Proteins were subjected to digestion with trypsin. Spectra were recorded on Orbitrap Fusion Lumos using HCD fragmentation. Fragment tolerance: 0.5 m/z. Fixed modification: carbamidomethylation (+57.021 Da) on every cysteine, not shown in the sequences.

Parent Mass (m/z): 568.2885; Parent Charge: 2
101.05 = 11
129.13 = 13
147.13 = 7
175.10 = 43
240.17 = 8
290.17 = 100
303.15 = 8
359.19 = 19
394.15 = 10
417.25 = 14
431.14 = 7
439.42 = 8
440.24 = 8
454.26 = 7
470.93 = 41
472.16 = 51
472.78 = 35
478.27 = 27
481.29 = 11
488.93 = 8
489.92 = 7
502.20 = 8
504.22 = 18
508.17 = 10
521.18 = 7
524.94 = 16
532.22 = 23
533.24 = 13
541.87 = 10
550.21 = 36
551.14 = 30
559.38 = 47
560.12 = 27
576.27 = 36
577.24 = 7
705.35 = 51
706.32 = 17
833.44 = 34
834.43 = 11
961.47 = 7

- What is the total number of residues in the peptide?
  It has 10 residues.

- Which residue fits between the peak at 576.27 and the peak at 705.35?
  Gap 129.08: glutamate (E), residue mass 129.04.

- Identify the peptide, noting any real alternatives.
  {"SSQKESSVQR": 0.99}

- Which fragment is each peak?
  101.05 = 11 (?)
129.13 = 13 (?)
147.13 = 7 (a2)
175.10 = 43 (y1 or b2)
240.17 = 8 (?)
290.17 = 100 (?)
303.15 = 8 (?)
359.19 = 19 (?)
394.15 = 10 (?)
417.25 = 14 (y7²⁺ or b8²⁺)
431.14 = 7 (b4)
439.42 = 8 (?)
440.24 = 8 (?)
454.26 = 7 (?)
470.93 = 41 (?)
472.16 = 51 (?)
472.78 = 35 (?)
478.27 = 27 (?)
481.29 = 11 (y8²⁺ or b9²⁺)
488.93 = 8 (?)
489.92 = 7 (?)
502.20 = 8 (?)
504.22 = 18 (?)
508.17 = 10 (?)
521.18 = 7 (?)
524.94 = 16 (y9²⁺)
532.22 = 23 (a5)
533.24 = 13 (?)
541.87 = 10 (?)
550.21 = 36 (?)
551.14 = 30 (?)
559.38 = 47 (parent-H2O²⁺)
560.12 = 27 (?)
576.27 = 36 (y5)
577.24 = 7 (y5 13C)
705.35 = 51 (y6)
706.32 = 17 (y6 13C)
833.44 = 34 (y7)
834.43 = 11 (y7 13C)
961.47 = 7 (?)

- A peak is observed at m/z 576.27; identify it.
  At m/z 576.27: y5, corresponding to the last 5 residues (SSVQR), charge 1+.